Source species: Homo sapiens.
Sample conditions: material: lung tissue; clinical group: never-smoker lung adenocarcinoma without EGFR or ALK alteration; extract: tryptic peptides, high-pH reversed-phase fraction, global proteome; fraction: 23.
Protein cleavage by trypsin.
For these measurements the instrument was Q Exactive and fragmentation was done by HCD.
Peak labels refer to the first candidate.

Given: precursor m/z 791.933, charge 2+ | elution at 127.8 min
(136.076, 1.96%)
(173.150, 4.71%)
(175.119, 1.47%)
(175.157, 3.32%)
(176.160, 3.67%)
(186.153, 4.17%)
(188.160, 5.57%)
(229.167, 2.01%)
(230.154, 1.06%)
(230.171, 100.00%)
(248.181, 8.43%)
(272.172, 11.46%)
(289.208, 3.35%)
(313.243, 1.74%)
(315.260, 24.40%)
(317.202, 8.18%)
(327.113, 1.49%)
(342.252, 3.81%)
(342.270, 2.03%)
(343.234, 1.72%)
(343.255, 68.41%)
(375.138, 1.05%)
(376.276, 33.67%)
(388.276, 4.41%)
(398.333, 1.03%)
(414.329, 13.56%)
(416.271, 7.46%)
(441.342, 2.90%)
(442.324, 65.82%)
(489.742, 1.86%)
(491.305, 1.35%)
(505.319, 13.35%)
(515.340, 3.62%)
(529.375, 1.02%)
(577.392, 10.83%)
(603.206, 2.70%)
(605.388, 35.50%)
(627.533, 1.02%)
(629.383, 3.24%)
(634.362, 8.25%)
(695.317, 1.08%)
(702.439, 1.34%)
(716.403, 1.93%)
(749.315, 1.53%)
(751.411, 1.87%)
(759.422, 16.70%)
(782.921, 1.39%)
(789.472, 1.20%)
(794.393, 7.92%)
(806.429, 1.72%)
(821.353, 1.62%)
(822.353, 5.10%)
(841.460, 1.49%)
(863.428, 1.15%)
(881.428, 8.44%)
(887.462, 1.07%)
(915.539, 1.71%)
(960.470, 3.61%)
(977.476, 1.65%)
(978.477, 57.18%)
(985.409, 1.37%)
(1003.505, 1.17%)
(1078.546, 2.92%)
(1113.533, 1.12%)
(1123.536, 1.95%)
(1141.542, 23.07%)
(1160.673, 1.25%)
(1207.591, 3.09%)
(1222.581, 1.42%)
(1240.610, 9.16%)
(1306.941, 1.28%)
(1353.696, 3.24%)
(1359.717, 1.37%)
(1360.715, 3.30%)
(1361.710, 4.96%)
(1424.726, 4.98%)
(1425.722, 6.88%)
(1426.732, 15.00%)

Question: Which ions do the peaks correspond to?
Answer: 136.08 [Imm-Y] | 230.17 [intact tag] | 315.26 [a1] | 343.26 [b1] | 376.28 [y1] | 414.33 [a2] | 442.32 [b2] | 489.74 [y6^2+] | 505.32 [y2] | 577.39 [a3] | 603.21 [internal PSC(cam)EE] | 605.39 [b3] | 634.36 [y3] | 702.44 [b4] | 782.92 [parent-H2O^2+] | 789.47 [b5] | 794.39 [y4] | 881.43 [y5] | 960.47 [y6-H2O] | 978.48 [y6] | 1078.55 [b7] | 1123.54 [y7-H2O] | 1141.54 [y7] | 1207.59 [b8] | 1240.61 [y8]

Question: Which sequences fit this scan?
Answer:
* (tmt)-LVYPSC(cam)EEK(tmt) [99%]

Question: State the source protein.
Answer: Complement factor H-related protein 2 (CFHR2, P36980), residues 262 to 270.

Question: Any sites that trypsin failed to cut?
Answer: None present.

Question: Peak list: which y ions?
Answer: y1, y2, y3, y4, y5, y6, y7 and y8.